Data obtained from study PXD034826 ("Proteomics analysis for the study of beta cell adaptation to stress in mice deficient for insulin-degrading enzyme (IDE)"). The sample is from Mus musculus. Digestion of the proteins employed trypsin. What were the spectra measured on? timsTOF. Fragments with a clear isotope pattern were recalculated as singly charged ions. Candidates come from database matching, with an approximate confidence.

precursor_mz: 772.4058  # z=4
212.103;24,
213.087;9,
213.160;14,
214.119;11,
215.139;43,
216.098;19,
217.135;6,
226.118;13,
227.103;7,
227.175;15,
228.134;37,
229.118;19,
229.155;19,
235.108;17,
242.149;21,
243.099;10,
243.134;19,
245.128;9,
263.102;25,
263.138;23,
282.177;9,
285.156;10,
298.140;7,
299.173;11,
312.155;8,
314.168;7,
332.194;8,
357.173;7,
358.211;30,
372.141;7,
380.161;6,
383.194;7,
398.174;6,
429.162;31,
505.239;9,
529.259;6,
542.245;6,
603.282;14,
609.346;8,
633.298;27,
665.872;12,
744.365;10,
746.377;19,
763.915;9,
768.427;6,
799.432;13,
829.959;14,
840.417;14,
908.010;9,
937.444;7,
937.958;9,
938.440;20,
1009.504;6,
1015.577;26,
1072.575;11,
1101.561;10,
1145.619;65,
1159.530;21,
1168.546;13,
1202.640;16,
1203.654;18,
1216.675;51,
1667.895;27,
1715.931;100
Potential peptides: {"ELASQPDVDGFLVGGASLK[Carbamidomethyl]PEFVDIINAK": "25%", "ELASQPDVDGFLVGGASLKPEFVD[Carbamidomethyl]IINAK": "5%", "ELASQPDVDGFLVGGASLKPE[Carbamidomethyl]FVDIINAK": "5%", "something else": "65%"}
Too few site-determining ions to place the modification firmly.
Observed mass: 3085.594 Da
Identified fragments, taking the likeliest candidate:
VGG internal 214.119
a2+ 215.139
GAS internal 216.098
b2+ 243.134
VGGA internal 285.156
INA internal 299.173
PDV internal 312.155
b3+ 314.168
y3+ 332.194
b4-H2O+ 383.194
b5+ 529.259
y11++ 665.872
y15++ 829.959
b8+ 840.417
y17++ 908.010
y10+ 1145.619
b11+ 1159.530
y16+ 1715.931